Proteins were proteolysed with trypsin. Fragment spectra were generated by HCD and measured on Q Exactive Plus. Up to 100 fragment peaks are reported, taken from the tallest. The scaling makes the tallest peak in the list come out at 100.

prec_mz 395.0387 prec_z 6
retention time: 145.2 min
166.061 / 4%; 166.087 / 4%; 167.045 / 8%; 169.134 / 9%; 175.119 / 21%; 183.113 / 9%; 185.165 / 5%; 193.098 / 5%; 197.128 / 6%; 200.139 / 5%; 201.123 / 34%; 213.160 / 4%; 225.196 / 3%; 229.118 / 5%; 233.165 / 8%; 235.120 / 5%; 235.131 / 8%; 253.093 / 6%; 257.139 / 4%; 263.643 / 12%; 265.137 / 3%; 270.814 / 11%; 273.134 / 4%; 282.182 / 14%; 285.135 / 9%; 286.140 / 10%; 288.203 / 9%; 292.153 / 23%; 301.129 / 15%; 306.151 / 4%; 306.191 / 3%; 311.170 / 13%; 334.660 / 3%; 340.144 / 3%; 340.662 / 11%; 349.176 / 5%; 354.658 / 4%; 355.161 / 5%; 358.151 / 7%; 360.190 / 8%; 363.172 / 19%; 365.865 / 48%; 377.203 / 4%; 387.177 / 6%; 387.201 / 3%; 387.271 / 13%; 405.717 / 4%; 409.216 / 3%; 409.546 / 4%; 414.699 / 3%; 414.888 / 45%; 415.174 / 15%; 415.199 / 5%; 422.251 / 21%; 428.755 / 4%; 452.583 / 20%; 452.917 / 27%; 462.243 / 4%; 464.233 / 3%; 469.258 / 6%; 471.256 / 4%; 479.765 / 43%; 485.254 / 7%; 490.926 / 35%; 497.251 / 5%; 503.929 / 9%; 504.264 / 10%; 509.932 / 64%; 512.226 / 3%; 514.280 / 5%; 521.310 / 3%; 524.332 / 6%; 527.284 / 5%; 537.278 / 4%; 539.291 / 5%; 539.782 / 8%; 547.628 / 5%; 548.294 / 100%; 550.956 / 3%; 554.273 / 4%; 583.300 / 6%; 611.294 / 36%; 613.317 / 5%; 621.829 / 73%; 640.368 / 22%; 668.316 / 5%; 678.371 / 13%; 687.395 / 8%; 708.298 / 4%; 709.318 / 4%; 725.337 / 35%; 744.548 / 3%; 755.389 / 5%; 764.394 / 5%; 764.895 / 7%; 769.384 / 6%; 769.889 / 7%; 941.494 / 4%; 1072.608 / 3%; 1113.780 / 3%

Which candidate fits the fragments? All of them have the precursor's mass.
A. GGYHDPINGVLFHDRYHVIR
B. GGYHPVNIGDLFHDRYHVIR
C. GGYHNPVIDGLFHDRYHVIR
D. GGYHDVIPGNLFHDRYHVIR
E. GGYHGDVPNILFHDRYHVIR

Answer: B
The matched b and y ions number 14 for A, 23 for B, 19 for C, 14 for D and 14 for E.

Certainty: 99%
Peak identities:
- internal PV-CO, 169.134
- y1, 175.119
- internal VI-CO, 185.165
- internal PV, 197.128
- internal DL-CO, 201.123
- internal VI, 213.160
- internal DL, 229.118
- internal HP, 235.120
- internal HD, 253.093
- internal FH-CO, 257.139
- internal YH-CO, 273.134
- internal FH, 285.135
- internal IGD, 286.140
- y2, 288.203
- internal YH, 301.129
- b6^2, 306.151
- internal PVN, 311.170
- b7-NH3^2, 354.658
- internal GYH, 358.151
- b7^2, 363.172
- y8^3, 365.865
- a4, 387.177
- y3, 387.271
- y9^3, 414.888
- b4, 415.174
- y6^2, 422.251
- y10^3, 452.583
- y10^3 isotope, 452.917
- y7-NH3^2, 471.256
- y7^2, 479.765
- y11^3, 490.926
- internal YHPV, 497.251
- y12^3, 509.932
- b5, 512.226
- y4, 524.332
- y8-H2O^2, 539.291
- y8-NH3^2, 539.782
- y13^3, 547.628
- y8^2, 548.294
- a6, 583.300
- b6, 611.294
- y9-NH3^2, 613.317
- y9^2, 621.829
- y10^2, 678.371
- y5, 687.395
- b7, 725.337
- y12-H2O^2, 755.389
- y12^2, 764.394
- y12^2 isotope, 764.895
- y7-NH3, 941.494